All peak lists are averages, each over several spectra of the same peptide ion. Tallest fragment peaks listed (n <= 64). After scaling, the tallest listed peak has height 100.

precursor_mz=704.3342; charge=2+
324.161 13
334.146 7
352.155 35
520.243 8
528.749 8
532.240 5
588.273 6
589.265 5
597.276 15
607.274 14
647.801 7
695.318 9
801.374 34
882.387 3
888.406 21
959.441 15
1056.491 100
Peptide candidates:
1. (ac)-ATHPASPTAGAGGDR (very strong)
PTMs: acetylation on the N-terminus
Chemical formula: C57H90N20O22
Calculated mass: 1406.6539 Da
Cleavages seen: 7 of 14
Residues whose order the peaks leave open: P7-A9, G10-R15
Interpreted peaks: {"a(3)": 324.16, "b(3)-H2O": 334.15, "b(3)": 352.16, "b(5)": 520.24, "y(12)²⁺": 528.75, "y(6)": 532.24, "y(13)-H2O²⁺": 588.27, "b(6)-H2O": 589.27, "y(13)²⁺": 597.28, "b(6)": 607.27, "y(14)²⁺": 647.80, "parent-H2O²⁺": 695.32, "y(9)": 801.37, "y(10)": 888.41, "y(11)": 959.44, "y(12)": 1056.49}

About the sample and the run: Biological source: Zea mays. Which fragmentation method? CID.